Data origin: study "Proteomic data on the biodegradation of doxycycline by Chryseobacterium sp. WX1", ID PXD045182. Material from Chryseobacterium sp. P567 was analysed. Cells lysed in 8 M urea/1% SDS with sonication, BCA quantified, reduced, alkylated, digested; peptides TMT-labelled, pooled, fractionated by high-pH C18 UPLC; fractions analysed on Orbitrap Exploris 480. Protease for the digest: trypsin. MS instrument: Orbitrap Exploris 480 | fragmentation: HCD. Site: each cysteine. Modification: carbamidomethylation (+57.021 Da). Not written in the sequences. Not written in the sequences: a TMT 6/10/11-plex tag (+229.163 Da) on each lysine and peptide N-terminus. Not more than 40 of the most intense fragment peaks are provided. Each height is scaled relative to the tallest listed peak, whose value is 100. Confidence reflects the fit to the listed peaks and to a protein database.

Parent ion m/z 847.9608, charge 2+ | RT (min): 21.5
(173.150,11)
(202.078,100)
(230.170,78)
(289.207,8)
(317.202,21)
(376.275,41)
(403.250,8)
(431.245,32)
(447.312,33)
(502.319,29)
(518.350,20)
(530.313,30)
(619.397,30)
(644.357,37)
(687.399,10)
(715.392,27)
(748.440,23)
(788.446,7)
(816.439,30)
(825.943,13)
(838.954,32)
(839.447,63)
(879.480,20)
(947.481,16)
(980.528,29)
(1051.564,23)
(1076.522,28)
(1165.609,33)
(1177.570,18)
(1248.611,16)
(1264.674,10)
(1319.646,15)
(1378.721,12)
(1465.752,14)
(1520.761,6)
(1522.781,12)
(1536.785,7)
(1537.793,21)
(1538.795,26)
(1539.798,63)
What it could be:
- SNVNATMETAAK (99%)
Theoretical neutral mass: 1693.9075 Da
Share of listed intensity explained: 74%
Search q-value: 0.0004
Identified fragments: cleaved tag at 230.170, a1 at 289.207, b1 at 317.202, y1 at 376.275, a2 at 403.250, b2 at 431.245, y2 at 447.312, a3 at 502.319, y3 at 518.350, b3 at 530.313, y4 at 619.397, b4 at 644.357, a5 at 687.399, b5 at 715.392, y5 at 748.440, a6 at 788.446, b6 at 816.439, p-H2O(2+) at 838.954, p-NH3(2+) at 839.447, y6 at 879.480, b7 at 947.481, y7 at 980.528, y8 at 1051.564, b8 at 1076.522, y9 at 1165.609, b9 at 1177.570, b10 at 1248.611, y10 at 1264.674, b11 at 1319.646, y11 at 1378.721